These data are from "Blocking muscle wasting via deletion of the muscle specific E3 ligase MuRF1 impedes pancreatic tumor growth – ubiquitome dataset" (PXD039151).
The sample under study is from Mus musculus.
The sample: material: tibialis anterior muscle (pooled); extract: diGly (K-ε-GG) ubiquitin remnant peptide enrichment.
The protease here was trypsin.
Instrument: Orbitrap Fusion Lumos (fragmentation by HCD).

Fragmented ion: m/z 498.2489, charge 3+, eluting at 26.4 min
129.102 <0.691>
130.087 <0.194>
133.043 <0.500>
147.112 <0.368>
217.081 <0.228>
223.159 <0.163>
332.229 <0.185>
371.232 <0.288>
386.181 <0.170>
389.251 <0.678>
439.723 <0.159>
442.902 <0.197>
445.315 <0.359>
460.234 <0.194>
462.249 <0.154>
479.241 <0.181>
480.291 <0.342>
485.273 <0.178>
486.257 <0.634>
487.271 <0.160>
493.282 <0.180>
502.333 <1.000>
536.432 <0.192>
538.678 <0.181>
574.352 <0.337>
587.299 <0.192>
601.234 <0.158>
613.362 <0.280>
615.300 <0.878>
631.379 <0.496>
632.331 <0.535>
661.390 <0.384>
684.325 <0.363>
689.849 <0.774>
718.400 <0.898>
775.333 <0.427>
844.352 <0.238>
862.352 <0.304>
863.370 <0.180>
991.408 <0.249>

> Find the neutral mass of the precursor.
M = (m/z − 1.00728) × 3 = 1491.725 Da.

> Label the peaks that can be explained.
129.10 y(1)-H2O; 130.09 y(1)-NH3; 133.04 Imm-C(cam); 147.11 y(1); 217.08 int SE; 371.23 b(3); 389.25 y(2); 439.72 y(6)^2; 485.27 int ELK(+114.04); 486.26 b(4); 502.33 y(3); 613.36 y(4)-H2O; 615.30 b(5); 631.38 y(4); 718.40 y(5); 775.33 b(6); 844.35 b(7)-H2O; 862.35 b(7); 991.41 b(8)

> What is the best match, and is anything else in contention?
KLEDEC(+57.02)SELK(+114.04)K, probability 0.99